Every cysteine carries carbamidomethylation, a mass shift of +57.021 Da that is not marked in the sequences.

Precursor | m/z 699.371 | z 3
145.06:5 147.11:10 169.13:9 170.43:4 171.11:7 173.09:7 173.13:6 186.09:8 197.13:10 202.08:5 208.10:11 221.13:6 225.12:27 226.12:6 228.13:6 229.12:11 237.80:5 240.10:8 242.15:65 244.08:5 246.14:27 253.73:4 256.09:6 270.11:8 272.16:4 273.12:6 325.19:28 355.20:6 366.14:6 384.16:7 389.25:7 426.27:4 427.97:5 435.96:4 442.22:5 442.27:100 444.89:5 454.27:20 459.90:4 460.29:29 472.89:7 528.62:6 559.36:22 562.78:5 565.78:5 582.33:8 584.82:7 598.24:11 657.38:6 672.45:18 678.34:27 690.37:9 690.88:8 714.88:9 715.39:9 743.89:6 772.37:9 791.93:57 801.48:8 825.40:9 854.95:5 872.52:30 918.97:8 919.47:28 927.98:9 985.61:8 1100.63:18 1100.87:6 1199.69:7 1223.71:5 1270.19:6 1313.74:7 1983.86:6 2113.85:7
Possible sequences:
1) LQQGSPGN[Deamidated]NVDIAELVANKK (90%)
2) LQQGSPGNN[Deamidated]VDIAELVANKK (10%)
The peaks do not settle the modification site.
Elemental formula: C89H150N26O32; Share of listed intensity explained: 48%; Backbone bonds with an ion: 14 of 19; Observed mass: 2095.091 Da
Peak annotations for the first candidate:
- 145.06: internal GS
- 147.11: y1
- 171.11: internal VA
- 186.09: internal QG
- 225.12: b2-NH3
- 229.12: internal DI
- 242.15: b2
- 270.11: internal PGN[Deamidated]
- 273.12: internal QGS
- 389.25: y3
- 460.29: y4
- 559.36: y5
- 598.24: internal PGN[Deamidated]NVD
- 657.38: y12++
- 672.45: y6
- 714.88: y13++
- 791.93: y15++
- 801.48: y7
- 854.95: y17-H2O++
- 872.52: y8
- 918.97: y18-H2O++
- 919.47: y18-NH3++
- 927.98: y18++
- 985.61: y9
- 1100.63: y10
- 1199.69: y11
- 1313.74: y12

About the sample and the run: Organism of origin: Trichoplax sp. H2. Conditions of this sample: material: whole animals. The proteins had been digested by trypsin. Run on Q Exactive, fragmented with HCD.